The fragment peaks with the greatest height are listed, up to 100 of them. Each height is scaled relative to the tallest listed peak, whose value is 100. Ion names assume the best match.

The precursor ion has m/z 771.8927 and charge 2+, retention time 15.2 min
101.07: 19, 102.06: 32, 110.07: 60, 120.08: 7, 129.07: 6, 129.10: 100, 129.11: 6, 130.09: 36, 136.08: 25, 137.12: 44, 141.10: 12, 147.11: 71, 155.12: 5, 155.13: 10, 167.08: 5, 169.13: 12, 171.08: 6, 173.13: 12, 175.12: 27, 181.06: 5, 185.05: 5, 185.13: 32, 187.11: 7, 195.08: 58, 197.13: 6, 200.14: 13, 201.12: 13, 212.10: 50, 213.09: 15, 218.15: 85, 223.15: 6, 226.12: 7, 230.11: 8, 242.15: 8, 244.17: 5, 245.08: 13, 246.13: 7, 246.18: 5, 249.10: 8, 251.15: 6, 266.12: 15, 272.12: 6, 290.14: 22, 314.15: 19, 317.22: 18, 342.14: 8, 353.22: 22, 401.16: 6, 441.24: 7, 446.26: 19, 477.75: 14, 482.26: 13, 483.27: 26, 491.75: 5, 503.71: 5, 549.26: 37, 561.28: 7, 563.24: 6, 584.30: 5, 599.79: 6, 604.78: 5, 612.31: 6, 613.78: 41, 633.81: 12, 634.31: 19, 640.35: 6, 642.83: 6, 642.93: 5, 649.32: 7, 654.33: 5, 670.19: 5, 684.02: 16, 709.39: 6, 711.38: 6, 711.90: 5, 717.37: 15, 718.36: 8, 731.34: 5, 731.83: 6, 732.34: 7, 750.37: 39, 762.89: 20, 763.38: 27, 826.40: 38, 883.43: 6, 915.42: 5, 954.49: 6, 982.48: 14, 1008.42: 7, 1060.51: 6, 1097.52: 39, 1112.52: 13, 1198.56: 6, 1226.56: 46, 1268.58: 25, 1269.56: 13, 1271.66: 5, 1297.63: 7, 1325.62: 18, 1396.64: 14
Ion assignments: 102.06: imm E, 129.10: y1-H2O, 130.09: y1-NH3, 147.11: y1, 155.13: a1, 200.14: y2-H2O, 201.12: y2-NH3, 218.15: y2, 272.12: internal VDG, 317.22: y3, 401.16: internal GDEV, 446.26: y4, 483.27: b4, 491.75: b9++, 549.26: b10++, 561.28: y5, 604.78: b11-H2O++, 612.31: b5, 613.78: b11++, 711.38: b6, 717.37: y7, 762.89: p-H2O++, 763.38: p-NH3++, 826.40: b7, 883.43: b8, 982.48: b9, 1060.51: y10, 1097.52: b10, 1198.56: a11, 1226.56: b11, 1297.63: a12, 1325.62: b12, 1396.64: b13
Top hit: [Delta:H(2)C(2)]-RKGDEVDGVDEVAK - favoured

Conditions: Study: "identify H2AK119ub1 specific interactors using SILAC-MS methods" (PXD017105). The sample was sourced from Homo sapiens. Recorded for this sample: strain: HEK293T; material: nuclear extract pull-down; extract: mononucleosome pull-down, in-gel digest; bait: H2AK119ub1 mononucleosome and unmodified H2A mononucleosome mixed. Proteolysis was carried out with trypsin. The spectra come from Q Exactive, and fragmentation was by HCD.